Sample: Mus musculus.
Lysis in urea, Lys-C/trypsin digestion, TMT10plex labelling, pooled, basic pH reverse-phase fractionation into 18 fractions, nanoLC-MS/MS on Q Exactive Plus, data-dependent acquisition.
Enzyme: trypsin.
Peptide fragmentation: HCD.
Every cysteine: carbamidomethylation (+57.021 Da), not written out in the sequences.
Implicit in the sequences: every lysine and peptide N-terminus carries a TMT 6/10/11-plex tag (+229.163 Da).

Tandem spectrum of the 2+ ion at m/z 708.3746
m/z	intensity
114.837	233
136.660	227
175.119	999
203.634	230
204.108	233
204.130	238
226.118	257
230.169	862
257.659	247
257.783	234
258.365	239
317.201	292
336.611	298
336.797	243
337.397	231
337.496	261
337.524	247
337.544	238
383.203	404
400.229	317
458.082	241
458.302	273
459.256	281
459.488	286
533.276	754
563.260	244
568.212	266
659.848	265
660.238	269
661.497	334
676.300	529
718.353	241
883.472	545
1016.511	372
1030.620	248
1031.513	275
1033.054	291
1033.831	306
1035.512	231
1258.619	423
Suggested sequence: STDQGLGQPQR
Chance of being right: 99%
Formula: C55[13C]4H99N18[15N]O21
Calculated monoisotopic mass: 1414.7367 Da
Backbone bonds with an ion: 5 of 10
Source protein: Transforming growth factor beta receptor type 3 (Tgfbr3, O88393)
Position in protein: 73-83
Order not shown by the fragments: T2-D3, Q4-G5, L6-Q8, P9-Q10
Annotated peaks:
y1 175.119
y3 400.229
y8 883.472
b1 317.201
b3 533.276
b5 718.353
b8 1016.511
y3-NH3 383.203
whole tag 230.169